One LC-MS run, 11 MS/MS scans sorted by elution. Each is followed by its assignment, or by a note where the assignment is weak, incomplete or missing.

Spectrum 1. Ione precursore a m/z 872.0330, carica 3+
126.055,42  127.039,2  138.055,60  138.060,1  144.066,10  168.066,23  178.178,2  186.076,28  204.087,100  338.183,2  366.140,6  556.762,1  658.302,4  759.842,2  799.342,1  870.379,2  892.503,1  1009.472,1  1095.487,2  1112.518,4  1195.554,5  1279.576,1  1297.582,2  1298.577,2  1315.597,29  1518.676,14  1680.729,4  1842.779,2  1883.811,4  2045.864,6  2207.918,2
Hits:
* KN[+1501.5553]ASNMEYR | fairly high
Peaks accounted for: oxonium HexNAc (204.087); oxonium HexNAc fragment (138.055); Y1 (1315.597); oxonium HexNAc-H2O (186.076); oxonium HexNAc-2H2O (168.066); Y2 (1518.676); oxonium HexNAc fragment (144.066); oxonium HexHexNAc (366.140); Y1²⁺ (658.302); Y0 (1112.518); Y3 (1680.729); Y2²⁺ (759.842); Y4 (1842.779); y2 (338.183); y7 (870.379); Y0²⁺ (556.762); y6 (799.342)

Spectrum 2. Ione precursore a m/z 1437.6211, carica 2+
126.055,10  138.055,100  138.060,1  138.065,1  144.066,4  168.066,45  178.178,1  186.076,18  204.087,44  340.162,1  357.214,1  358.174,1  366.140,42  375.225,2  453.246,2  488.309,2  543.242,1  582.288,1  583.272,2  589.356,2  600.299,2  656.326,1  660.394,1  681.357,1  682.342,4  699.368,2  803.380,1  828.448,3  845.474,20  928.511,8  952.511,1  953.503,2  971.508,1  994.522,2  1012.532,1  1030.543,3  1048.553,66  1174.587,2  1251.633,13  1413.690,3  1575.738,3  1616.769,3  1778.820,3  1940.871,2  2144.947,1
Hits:
* ANATIEVK, glycosylated (about 2029 Da of glycan, composition uncertain) | fairly high
Peaks accounted for: oxonium HexNAc fragment (138.055); Y1 (1048.553); oxonium HexNAc-2H2O (168.066); oxonium HexNAc (204.087); oxonium HexHexNAc (366.140); Y0 (845.474); oxonium HexNAc-H2O (186.076); Y2 (1251.633); oxonium HexNAc fragment (144.066); b7-NH3 (682.342); Y3 (1413.690); Y4 (1575.738); b6 (600.299); b7 (699.368); b6-NH3 (583.272); y3 (375.225); b5-H2O (453.246); y4 (488.309); y5 (589.356); y6 (660.394); b6-H2O (582.288); b7-H2O (681.357); y3-H2O (357.214); b4 (358.174); b4-H2O (340.162)

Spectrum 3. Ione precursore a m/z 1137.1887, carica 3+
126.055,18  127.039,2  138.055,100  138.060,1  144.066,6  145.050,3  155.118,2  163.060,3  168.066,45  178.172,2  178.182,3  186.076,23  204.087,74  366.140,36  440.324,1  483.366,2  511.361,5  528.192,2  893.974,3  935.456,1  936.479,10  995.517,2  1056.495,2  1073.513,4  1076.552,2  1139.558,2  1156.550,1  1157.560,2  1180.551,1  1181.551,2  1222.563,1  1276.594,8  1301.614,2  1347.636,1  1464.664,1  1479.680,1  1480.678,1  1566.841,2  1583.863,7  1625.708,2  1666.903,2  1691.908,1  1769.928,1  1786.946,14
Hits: unidentified

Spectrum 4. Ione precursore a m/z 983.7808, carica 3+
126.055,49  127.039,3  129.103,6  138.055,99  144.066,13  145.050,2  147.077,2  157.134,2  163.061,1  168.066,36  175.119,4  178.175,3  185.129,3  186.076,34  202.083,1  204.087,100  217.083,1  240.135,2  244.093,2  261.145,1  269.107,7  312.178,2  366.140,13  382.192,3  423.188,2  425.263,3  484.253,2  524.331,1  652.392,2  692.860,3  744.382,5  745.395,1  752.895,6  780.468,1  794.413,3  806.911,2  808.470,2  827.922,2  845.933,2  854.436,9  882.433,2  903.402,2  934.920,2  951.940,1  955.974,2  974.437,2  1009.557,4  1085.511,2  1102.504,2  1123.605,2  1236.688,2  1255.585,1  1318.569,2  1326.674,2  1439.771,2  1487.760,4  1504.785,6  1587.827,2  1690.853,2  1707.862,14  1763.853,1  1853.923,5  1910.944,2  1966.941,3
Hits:
* MHIN[+1444.5339]GSNVQVLHR | fairly high
Peaks accounted for: oxonium HexNAc (204.087); oxonium HexNAc fragment (138.055); oxonium HexNAc-2H2O (168.066); oxonium HexNAc-H2O (186.076); Y1 (1707.862); oxonium HexNAc fragment (144.066); oxonium HexHexNAc (366.140); Y1²⁺ (854.436); b2 (269.107); Y0²⁺ (752.895); Y0 (1504.785); Y1+Fuc (1853.923); y1 (175.119); y9 (1009.557); b3 (382.192); y3 (425.263); y2 (312.178); Y2²⁺ (955.974); Y2 (1910.944); y11 (1236.688); y10 (1123.605); y5 (652.392); y4 (524.331); SN internal (202.083)

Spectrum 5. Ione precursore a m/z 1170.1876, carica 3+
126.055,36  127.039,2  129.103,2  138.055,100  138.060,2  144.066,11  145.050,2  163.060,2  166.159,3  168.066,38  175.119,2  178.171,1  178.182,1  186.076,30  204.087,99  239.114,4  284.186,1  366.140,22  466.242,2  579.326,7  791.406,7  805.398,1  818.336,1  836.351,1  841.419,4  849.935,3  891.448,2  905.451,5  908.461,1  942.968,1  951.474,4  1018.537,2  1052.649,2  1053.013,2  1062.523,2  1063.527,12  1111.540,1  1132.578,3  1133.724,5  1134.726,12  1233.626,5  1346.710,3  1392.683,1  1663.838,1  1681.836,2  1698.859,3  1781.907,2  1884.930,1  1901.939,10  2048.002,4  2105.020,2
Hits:
* THNLTNLNPDLQYR with an N-glycan of about 1810 Da, composition not settled | fairly high
Peaks accounted for: oxonium HexNAc fragment (138.055); oxonium HexNAc (204.087); oxonium HexNAc-2H2O (168.066); oxonium HexNAc-H2O (186.076); oxonium HexHexNAc (366.140); oxonium HexNAc fragment (144.066); Y1 (1901.939); y6 (791.406); y4 (579.326); b11 (1233.626); y7 (905.451); Y1²⁺ (951.474); b2 (239.114); Y1+Fuc (2048.002); Y0²⁺ (849.935); Y0 (1698.859); y9 (1132.578); y11 (1346.710); y1 (175.119); b4 (466.242); y8 (1018.537); Y2 (2105.020); Y2²⁺ (1053.013); b8 (908.461)

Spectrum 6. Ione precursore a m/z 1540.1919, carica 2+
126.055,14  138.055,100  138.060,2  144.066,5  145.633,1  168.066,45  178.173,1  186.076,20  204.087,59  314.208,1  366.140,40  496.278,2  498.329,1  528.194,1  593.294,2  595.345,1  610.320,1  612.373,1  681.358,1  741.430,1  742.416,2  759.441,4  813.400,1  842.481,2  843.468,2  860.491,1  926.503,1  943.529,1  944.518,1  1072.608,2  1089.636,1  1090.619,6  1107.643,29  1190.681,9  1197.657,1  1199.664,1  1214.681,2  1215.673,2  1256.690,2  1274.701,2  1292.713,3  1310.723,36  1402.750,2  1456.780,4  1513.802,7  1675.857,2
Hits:
* VLTLAN[+1971.7189]FTTK | fairly high
Peaks accounted for: oxonium HexNAc fragment (138.055); oxonium HexNAc (204.087); oxonium HexNAc-2H2O (168.066); oxonium HexHexNAc (366.140); Y1 (1310.723); Y0 (1107.643); oxonium HexNAc-H2O (186.076); Y2 (1513.802); oxonium HexNAc fragment (144.066); b7 (759.441); Y1+Fuc (1456.780); b7-NH3 (742.416); y4 (496.278); b8-NH3 (843.468); Y3 (1675.857); y5-NH3 (593.294); b8-H2O (842.481); y5 (610.320); b6-NH3 (595.345); b6 (612.373); b8 (860.491); b9-H2O (943.529); b5 (498.329); b9-NH3 (944.518); y6 (681.358); oxonium Hex2HexNAc (528.194); b7-H2O (741.430); b3 (314.208)

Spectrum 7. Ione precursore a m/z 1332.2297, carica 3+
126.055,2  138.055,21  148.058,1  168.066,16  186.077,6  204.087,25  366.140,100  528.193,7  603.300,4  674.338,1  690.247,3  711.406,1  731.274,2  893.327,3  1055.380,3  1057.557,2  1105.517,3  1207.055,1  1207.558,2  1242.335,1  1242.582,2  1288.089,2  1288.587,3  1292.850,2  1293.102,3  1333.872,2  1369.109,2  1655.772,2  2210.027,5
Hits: none found

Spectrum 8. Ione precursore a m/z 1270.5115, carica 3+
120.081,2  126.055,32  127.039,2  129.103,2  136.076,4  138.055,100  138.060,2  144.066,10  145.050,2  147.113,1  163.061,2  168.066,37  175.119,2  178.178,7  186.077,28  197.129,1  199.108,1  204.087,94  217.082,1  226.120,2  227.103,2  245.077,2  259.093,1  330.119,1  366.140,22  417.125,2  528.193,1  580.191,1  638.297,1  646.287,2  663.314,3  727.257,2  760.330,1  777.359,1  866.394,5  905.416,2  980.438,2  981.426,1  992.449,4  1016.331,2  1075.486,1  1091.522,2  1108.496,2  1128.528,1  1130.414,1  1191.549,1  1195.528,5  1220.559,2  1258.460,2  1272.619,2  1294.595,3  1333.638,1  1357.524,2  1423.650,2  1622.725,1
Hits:
* VSGANPMSSNK plus an N-glycan near 2718 Da; its composition is open | fairly high
Peaks accounted for: oxonium HexNAc fragment (138.055); oxonium HexNAc (204.087); oxonium HexNAc-2H2O (168.066); oxonium HexNAc-H2O (186.077); oxonium HexHexNAc (366.140); oxonium HexNAc fragment (144.066); y10 (992.449); y6 (663.314); Y1 (1294.595); y6-NH3 (646.287); y1-H2O (129.103); Y0 (1091.522); y9 (905.416); b3-H2O (226.120); oxonium Hex2HexNAc (528.193); y7 (777.359); y7-NH3 (760.330); y1 (147.113)

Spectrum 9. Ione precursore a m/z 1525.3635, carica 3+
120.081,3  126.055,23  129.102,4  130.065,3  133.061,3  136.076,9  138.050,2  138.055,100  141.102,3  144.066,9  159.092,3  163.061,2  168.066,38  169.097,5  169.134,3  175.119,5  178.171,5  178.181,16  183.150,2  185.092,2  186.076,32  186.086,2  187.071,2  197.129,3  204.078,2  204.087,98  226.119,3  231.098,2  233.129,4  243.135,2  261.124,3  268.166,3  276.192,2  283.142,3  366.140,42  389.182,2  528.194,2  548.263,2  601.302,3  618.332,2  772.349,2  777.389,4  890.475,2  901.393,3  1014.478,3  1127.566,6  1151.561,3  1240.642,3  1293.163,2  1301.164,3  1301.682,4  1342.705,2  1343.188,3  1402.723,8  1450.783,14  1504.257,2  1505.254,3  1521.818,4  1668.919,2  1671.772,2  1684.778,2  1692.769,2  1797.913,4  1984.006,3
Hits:
* ATAFNLSVEFAPIILLESHC[+57.0215]AAAR plus an N-glycan near 1972 Da; its composition is open, taking the precursor as the M+1 isotope peak | fairly high
Peaks accounted for: oxonium HexNAc fragment (138.055); oxonium HexNAc (204.087); oxonium HexHexNAc (366.140); oxonium HexNAc-2H2O (168.066); oxonium HexNAc-H2O (186.076); y13 (1450.783); oxonium HexNAc fragment (144.066); Y1²⁺ (1402.723); y10 (1127.566); y1 (175.119); AP internal (169.097); y14 (1521.818); y16 (1797.913); immonium F (120.081); y18 (1984.006); y9 (1014.478); AP-CO internal (141.102); b3-H2O (226.119); y11 (1240.642); Y0²⁺ (1301.164); b11 (1151.561); y8 (901.393); b6-NH3 (601.302); Y2²⁺ (1504.257); oxonium Hex2HexNAc (528.194); y16-H2O²⁺ (890.475); y7 (772.349); b6 (618.332); y15 (1668.919); LE internal (243.135); y5 (548.263)

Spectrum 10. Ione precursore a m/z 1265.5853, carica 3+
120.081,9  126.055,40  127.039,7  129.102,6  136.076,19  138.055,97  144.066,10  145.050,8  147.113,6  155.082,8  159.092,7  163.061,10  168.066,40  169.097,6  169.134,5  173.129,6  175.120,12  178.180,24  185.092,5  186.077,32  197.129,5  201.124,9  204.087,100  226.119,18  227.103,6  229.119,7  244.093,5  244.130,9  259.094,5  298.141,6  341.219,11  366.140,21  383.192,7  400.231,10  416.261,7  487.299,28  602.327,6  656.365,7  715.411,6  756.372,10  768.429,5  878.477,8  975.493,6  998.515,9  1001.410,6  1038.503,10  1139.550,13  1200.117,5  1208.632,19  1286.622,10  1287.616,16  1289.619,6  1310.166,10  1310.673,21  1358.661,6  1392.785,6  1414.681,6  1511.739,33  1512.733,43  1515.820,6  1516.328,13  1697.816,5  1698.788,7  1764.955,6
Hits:
* N[+1378.4757]ESAHISDAVGVVAQAVHELLEK | fairly high
Peaks accounted for: oxonium HexNAc (204.087); oxonium HexNAc fragment (138.055); oxonium HexNAc-2H2O (168.066); oxonium HexNAc-H2O (186.077); Y1²⁺ 13C (1310.673); oxonium HexHexNAc (366.140); Y0²⁺ (1208.632); oxonium HexNAc fragment (144.066); Y1²⁺ (1310.166); y13 (1392.785); y1-H2O (129.102); y17 (1764.955); y1 (147.113); b2 (244.093); y6 (768.429)

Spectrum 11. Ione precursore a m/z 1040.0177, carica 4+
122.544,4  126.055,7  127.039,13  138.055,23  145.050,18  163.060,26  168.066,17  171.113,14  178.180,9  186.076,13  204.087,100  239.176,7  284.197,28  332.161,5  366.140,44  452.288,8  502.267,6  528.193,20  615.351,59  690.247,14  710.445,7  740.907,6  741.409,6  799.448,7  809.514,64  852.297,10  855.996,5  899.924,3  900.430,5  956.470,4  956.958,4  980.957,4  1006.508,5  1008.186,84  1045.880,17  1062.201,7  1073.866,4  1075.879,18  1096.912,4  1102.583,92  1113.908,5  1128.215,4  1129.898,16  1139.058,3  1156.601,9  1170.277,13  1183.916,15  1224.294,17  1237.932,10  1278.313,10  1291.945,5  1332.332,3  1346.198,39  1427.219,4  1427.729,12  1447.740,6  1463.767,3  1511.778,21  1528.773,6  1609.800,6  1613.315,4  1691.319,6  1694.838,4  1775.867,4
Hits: unassigned

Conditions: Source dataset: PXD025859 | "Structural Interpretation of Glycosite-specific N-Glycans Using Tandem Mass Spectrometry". Recorded for this sample: organism: Mus musculus; material: brain; treatment: sialidase. Enzymatic digestion was performed using trypsin. The measurements used Orbitrap Fusion Lumos as the mass spectrometer and HCD for fragmentation.